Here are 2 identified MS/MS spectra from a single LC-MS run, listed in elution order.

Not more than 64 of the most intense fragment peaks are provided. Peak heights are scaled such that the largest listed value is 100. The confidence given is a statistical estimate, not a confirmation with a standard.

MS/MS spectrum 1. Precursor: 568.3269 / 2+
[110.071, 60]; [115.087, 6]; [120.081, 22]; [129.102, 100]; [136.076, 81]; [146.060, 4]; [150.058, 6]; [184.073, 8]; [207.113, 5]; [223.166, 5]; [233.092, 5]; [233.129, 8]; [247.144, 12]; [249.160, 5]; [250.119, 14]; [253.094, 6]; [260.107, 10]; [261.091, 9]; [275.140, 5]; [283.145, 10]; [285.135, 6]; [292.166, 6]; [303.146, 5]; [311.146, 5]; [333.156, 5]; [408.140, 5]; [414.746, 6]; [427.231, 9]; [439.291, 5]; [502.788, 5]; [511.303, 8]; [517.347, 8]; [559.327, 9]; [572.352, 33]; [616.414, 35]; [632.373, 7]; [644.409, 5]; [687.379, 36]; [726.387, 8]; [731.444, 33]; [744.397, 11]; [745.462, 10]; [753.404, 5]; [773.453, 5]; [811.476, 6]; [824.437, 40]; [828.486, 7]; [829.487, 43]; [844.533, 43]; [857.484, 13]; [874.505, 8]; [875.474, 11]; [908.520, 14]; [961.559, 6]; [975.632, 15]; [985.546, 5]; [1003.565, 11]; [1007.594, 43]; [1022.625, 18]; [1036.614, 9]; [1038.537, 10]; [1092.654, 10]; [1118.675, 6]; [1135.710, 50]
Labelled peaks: 136.076 imm Y, 275.140 b2-NH3, 292.166 b2, 502.788 b8++, 559.327 p-H2O++, 644.409 y5, 773.453 y6
Best hit: KYAELKDRL
Confidence: good
Calculated monoisotopic mass: 1134.6397 Da

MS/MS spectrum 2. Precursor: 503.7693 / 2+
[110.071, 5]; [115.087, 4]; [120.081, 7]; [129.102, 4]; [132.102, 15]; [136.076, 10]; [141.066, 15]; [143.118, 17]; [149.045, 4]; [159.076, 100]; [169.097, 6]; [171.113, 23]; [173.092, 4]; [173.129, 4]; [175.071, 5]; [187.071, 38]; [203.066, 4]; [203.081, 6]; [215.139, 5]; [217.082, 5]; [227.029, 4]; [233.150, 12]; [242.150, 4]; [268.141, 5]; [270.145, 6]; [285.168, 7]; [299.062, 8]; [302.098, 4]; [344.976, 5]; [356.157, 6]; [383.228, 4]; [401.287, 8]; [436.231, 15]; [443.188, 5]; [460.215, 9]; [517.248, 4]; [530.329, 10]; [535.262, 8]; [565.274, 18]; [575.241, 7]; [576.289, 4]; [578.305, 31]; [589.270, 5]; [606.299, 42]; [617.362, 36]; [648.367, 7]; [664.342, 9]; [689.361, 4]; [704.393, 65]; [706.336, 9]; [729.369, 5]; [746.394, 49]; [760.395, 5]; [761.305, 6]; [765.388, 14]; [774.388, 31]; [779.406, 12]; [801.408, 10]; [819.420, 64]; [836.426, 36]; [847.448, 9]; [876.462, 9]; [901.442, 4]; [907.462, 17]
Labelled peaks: 120.081 imm F, 143.118 a2, 171.113 b2, 242.150 b3, 436.231 y3, 565.274 y4, 664.342 y5, 765.388 y6, 836.426 y7, 907.462 y8
Best hit: VAATVENRF
Confidence: firm
Calculated monoisotopic mass: 1005.5243 Da
Likely co-fragmented peptide: DADSSERII/2 at m/z 503.25, with 132.102 y1, 187.071 b2, 302.098 b3, 401.287 y3, 530.329 y4, 617.362 y5, 704.393 y6, 761.305 b7, 819.420 y7

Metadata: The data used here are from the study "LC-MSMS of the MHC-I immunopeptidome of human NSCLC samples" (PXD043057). The sample originates from Homo sapiens. Recorded for this sample: material: lung tumor tissue; clinical group: non-small cell lung carcinoma; extract: MHC class I immunoprecipitation (W6/32), eluted peptides. No enzymatic digestion preceded the measurement of these peptides. What were the spectra measured on? orbitrap.